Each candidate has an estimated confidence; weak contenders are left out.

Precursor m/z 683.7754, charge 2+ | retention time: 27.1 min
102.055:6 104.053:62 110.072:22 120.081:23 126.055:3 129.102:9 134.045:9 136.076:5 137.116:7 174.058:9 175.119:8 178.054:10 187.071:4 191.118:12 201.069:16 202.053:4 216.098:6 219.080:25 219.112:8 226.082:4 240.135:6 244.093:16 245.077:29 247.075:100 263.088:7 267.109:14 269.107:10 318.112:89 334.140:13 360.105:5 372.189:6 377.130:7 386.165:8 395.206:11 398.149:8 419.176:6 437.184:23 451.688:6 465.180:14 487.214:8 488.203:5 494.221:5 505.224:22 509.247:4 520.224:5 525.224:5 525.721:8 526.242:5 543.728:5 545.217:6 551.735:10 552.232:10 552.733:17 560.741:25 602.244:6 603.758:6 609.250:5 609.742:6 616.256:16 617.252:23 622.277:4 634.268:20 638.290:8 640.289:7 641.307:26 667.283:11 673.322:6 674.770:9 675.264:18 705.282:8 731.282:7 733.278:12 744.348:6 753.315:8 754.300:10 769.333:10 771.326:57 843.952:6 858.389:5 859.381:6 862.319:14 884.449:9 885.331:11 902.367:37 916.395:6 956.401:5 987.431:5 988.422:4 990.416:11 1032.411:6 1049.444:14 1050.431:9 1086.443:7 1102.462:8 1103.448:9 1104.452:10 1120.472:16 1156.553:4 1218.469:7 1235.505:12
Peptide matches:
- MDAFMHEKNED	0.99
Modified residues: none; Formula: C56H83N15O21S2; Calculated mass: 1365.5329 Da; Precursor mass error: +2.4 ppm; Matched intensity: 80%; Species: Homo sapiens; Precursor neutral mass: 1365.536 Da; Order taken from the database: none
Fragment matches:
134.045 → y1+
263.088 → y2+
377.130 → y3+
505.224 → y4+
634.268 → y5+
771.326 → y6+
386.165 → y6++
902.367 → y7+
451.688 → y7++
1049.444 → y8+
525.224 → y8++
1120.472 → y9+
560.741 → y9++
1235.505 → y10+
247.075 → b2+
318.112 → b3+
465.180 → b4+
733.278 → b6+
862.319 → b7+
990.416 → b8+
1104.452 → b9+
552.733 → b9++
617.252 → b10++
245.077 → y2-H2O+
360.105 → y3-NH3+
487.214 → y4-H2O+
488.203 → y4-NH3+
616.256 → y5-H2O+
753.315 → y6-H2O+
754.300 → y6-NH3+
885.331 → y7-NH3+
1032.411 → y8-NH3+
1102.462 → y9-H2O+
1103.448 → y9-NH3+
551.735 → y9-H2O++
552.232 → y9-NH3++
1218.469 → y10-NH3+
609.250 → y10-H2O++
609.742 → y10-NH3++
1086.443 → b9-H2O+
543.728 → b9-H2O++
219.080 → a2+
437.184 → a4+
705.282 → a6+
674.770 → parent-H2O++
675.264 → parent-NH3++
187.071 → int. DA
191.118 → int. AF-CO
216.098 → int. NE-CO
219.112 → int. AF
226.082 → int. NE-H2O
244.093 → int. NE
267.109 → int. HE
269.107 → int. MH
334.140 → int. DAF
372.189 → int. EKN
395.206 → int. HEK
398.149 → int. MHE
509.247 → int. HEKN
526.242 → int. MHEK
545.217 → int. FMHE
102.055 → E immonium
104.053 → M immonium
110.072 → H immonium
120.081 → F immonium

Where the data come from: The sample under study is from Homo sapiens. Recorded for this sample: extract: whole proteome; method: triplex SILAC (light/medium/heavy), basic reversed-phase fractionation, Q Exactive; silac mix: light DMSO, medium lenalidomide 1 uM, heavy lenalidomide 10 uM; fraction: 10. Fragmentation by HCD.